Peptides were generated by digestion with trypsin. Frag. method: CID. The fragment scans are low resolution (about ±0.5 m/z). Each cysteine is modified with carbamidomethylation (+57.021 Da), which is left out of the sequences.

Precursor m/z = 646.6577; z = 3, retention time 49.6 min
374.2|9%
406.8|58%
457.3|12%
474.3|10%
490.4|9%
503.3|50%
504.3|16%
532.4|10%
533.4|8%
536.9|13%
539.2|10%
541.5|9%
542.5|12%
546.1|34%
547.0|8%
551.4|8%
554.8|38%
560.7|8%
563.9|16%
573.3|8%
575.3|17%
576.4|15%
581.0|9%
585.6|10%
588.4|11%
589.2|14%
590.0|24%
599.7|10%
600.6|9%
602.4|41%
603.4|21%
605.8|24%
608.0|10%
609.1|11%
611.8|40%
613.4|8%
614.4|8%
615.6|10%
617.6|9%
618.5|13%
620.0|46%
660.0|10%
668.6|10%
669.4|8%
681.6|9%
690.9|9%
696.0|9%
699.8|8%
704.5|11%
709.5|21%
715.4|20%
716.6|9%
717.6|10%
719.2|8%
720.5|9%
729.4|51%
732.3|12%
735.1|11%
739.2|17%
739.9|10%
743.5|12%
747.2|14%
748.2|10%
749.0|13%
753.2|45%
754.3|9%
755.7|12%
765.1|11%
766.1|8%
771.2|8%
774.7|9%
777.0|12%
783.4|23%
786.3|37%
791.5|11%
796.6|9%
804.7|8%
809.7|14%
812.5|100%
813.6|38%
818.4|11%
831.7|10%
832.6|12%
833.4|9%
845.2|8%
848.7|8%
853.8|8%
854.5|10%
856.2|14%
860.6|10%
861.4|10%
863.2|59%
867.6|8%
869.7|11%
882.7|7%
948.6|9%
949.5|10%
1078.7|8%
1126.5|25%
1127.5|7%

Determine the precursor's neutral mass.
That works out to 1936.951 Da: (m/z − 1.00728) × 3.

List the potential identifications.
VNCSDKYGTTPLVWAAR (99%)

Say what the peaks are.
374.2 → b3
406.8 → y7(2+)
457.3 → y8(2+)
503.3 → y4
504.3 → y4 isotope
554.8 → b10-H2O(2+)
563.9 → b10(2+)
602.4 → y5
603.4 → y5 isotope
715.4 → y6
812.5 → y7
813.6 → y7 isotope
863.2 → y15(2+)
882.7 → b16(2+)
1126.5 → b10
1127.5 → b10 isotope

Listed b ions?
b3, b10 and b16.

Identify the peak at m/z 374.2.
m/z 374.2, ion b3, the first 3 residues (VNC), charge 1+.

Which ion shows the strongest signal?
It is y7 at m/z 812.5: the last 7 residues (PLVWAAR), charge 1+.

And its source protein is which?
Kinase D-interacting substrate of 220 kDa (Kidins220, Q9EQG6, Rattus norvegicus), residues 163 to 179; it is shared, with other genes numbering 2.